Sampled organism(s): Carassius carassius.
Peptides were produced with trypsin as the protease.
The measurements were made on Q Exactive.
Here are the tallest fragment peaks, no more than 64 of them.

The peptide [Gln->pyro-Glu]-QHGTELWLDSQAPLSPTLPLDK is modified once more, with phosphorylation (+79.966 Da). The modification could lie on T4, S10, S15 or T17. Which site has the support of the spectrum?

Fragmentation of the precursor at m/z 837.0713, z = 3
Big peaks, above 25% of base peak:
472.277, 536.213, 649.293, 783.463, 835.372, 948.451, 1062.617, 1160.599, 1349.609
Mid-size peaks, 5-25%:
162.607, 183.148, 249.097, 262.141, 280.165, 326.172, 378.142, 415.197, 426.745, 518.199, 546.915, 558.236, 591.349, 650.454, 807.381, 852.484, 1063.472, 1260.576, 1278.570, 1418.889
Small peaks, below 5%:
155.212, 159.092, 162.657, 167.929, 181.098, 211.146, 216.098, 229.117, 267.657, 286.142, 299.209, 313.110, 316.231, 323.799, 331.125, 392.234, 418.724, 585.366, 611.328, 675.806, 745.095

The modified residue is S15: [Gln->pyro-Glu]-QHGTELWLDSQAPLS[Phospho]PTLPLDK. Ion(s) y7(2+) at 392.234 and y7 at 783.463: match for S15, no match for T17. The site that agrees with y10 at 1160.599, b11 at 1278.570 and b12 at 1349.609 is S15 and not S10. Agreement with b7 at 835.372, b8 at 948.451 and y10 at 1160.599 is found for S15 but not for T4.

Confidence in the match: very strong, 99%
Fragment matches: 159.092 [imm. W] | 183.148 [PL-28 internal] | 211.146 [PL internal] | 216.098 [SQ internal] | 229.117 [LD internal] | 249.097 [b2] | 262.141 [y2] | 326.172 [PLD internal] | 331.125 [DSQ internal] | 378.142 [PLS[Phospho] internal] | 392.234 [y7(2+)] | 415.197 [WLD internal] | 426.745 [y8-98(2+)] | 472.277 [y4] | 518.199 [b5-18] | 536.213 [b5] | 585.366 [y5] | 649.293 [b6] | 783.463 [y7] | 807.381 [a7] | 835.372 [b7] | 852.484 [y8-98] | 948.451 [b8] | 1062.617 [y10-98] | 1063.472 [b9] | 1160.599 [y10] | 1260.576 [b11-18] | 1278.570 [b11] | 1349.609 [b12]